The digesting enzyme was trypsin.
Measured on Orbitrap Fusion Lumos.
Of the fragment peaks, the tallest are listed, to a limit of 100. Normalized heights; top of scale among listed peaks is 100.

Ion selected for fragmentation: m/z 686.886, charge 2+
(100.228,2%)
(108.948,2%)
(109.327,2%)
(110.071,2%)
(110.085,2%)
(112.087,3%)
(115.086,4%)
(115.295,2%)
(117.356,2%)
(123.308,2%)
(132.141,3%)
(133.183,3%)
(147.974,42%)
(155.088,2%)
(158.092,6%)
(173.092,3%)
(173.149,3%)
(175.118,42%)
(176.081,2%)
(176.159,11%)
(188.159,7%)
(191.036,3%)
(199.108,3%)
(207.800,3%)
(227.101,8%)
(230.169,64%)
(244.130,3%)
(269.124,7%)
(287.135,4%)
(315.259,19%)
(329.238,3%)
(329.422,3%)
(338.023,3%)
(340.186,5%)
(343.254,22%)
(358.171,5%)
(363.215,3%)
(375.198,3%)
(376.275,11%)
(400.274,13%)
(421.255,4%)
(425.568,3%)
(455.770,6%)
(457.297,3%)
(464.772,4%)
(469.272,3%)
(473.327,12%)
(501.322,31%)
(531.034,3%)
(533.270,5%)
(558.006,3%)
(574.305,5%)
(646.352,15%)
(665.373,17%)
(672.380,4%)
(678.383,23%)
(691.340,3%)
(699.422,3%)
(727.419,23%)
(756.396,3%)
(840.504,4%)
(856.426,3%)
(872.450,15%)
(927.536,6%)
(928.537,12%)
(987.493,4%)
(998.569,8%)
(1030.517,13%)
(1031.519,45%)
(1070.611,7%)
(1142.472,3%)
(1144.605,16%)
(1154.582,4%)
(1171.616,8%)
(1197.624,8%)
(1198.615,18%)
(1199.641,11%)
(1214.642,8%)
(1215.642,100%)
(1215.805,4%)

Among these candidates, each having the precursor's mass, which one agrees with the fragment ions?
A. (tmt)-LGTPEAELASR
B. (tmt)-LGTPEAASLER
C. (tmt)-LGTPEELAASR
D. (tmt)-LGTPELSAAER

Option D, (tmt)-LGTPELSAAER.

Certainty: high
Peak assignments: immonium R-NH3 (112.087), y1-NH3 (158.092), y1 (175.118), cleaved tag (230.169), y2-NH3 (287.135), a1 (315.259), PEL internal (340.186), b1 (343.254), y3-NH3 (358.171), y3 (375.198), b2 (400.274), a3 (473.327), b3 (501.322), y5 (533.270), y6 (646.352), a5 (699.422), b5 (727.419), b6 (840.504), y8 (872.450), b7 (927.536), b8 (998.569), y10 (1030.517)